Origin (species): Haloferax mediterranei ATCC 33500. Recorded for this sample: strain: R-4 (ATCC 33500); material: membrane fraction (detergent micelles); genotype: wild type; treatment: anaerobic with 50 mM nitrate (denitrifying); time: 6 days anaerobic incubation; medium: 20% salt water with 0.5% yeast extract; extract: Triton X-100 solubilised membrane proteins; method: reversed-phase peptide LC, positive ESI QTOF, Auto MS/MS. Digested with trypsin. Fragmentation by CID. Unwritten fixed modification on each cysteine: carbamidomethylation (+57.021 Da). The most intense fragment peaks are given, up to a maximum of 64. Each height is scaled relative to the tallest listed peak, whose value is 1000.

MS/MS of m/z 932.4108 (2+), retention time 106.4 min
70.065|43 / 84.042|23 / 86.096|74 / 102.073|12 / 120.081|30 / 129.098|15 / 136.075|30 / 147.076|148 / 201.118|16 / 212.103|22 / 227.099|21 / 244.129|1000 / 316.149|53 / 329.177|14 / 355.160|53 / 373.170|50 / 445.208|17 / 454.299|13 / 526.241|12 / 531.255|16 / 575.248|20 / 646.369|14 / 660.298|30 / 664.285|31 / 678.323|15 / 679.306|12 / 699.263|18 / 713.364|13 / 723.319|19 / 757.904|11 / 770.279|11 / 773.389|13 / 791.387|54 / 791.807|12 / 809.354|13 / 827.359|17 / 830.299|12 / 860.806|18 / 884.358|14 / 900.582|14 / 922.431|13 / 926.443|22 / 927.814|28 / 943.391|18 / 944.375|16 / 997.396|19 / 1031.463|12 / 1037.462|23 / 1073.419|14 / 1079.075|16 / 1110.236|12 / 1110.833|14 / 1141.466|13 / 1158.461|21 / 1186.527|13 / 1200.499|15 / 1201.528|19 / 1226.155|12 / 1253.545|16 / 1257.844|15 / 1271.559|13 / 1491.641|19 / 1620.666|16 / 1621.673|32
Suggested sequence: SDIFSQLMDYAGYEPQ [high]
Share of listed intensity explained: 74%
Backbone bonds with an ion: 9 of 15
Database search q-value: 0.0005
Fragment assignments:
immonium P: 70.065
immonium L/I: 86.096
immonium F: 120.081
immonium Y: 136.075
y(1): 147.076
y(2)-NH3: 227.099
y(2): 244.129
b(3): 316.149
y(3)-H2O: 355.160
y(3): 373.170
b(4)-H2O: 445.208
y(5)-H2O: 575.248
b(6)-H2O: 660.298
y(6): 664.285
b(7)-H2O: 773.389
b(7): 791.387
y(7)-H2O: 809.354
y(7): 827.359
b(8): 922.431
b(9): 1037.462
y(9): 1073.419
b(11)-H2O: 1253.545
b(11): 1271.559
b(13): 1491.641
b(14): 1620.666